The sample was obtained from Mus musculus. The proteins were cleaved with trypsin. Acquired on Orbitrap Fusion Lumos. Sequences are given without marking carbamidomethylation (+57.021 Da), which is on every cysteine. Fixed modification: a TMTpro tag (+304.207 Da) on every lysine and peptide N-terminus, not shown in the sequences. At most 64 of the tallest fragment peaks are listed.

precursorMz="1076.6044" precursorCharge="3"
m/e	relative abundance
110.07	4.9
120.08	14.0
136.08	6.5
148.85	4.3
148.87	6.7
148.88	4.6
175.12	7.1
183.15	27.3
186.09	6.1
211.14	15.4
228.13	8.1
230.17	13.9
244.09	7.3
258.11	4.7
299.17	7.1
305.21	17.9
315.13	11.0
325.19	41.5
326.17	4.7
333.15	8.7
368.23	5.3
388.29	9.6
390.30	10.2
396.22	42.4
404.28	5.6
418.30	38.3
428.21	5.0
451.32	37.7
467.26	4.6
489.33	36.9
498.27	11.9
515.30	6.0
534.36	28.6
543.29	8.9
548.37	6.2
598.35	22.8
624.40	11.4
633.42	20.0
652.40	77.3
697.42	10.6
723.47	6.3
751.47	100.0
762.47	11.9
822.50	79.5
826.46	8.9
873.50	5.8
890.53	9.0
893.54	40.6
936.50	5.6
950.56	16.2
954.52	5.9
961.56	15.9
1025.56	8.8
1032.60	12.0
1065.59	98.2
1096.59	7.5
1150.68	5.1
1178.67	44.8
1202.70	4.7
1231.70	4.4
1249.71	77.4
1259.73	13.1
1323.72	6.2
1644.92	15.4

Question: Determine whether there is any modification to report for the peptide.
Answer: Yes. Modification(s): oxidation on M25.

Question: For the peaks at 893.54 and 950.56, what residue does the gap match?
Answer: A difference of 57.02 is observed; it matches glycine (G), residue mass 57.02.

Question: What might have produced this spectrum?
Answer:
1. LAYVAAGDLAPINAFIGGLAAQEVM[Oxidation]K (prob. 0.99)

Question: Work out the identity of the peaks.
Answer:
- immonium F, 120.08
- immonium Y, 136.08
- int. PI-CO, 183.15
- int. NA, 186.09
- int. PI, 211.14
- int. IN, 228.13
- int. AGD, 244.09
- int. QE, 258.11
- int. INA, 299.17
- tag ion, 305.21
- int. AAGD, 315.13
- int. PIN, 325.19
- int. NAF, 333.15
- a1+, 390.30
- int. APIN, 396.22
- b1+, 418.30
- int. AQEV, 428.21
- y1+, 451.32
- b2+, 489.33
- y2-CH4SO+, 534.36
- int. PINAF, 543.29
- y2+, 598.35
- a3+, 624.40
- y3-CH4SO+, 633.42
- b3+, 652.40
- y3+, 697.42
- a4+, 723.47
- b4+, 751.47
- y4-CH4SO+, 762.47
- b5+, 822.50
- y4+, 826.46
- y5-CH4SO+, 890.53
- b6+, 893.54
- b7+, 950.56
- y5+, 954.52
- y6-CH4SO+, 961.56
- y6+, 1025.56
- y7-CH4SO+, 1032.60
- b8+, 1065.59
- y7+, 1096.59
- a9+, 1150.68
- b9+, 1178.67
- y9-CH4SO+, 1202.70
- b10-H2O+, 1231.70
- b10+, 1249.71
- y10-CH4SO+, 1259.73
- y10+, 1323.72
- b14+, 1644.92

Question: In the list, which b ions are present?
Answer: b1, b2, b3, b4, b5, b6, b7, b8, b9, b10 and b14.

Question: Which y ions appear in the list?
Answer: y1, y2, y3, y4, y5, y6, y7 and y10.

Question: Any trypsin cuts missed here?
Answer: No site was missed.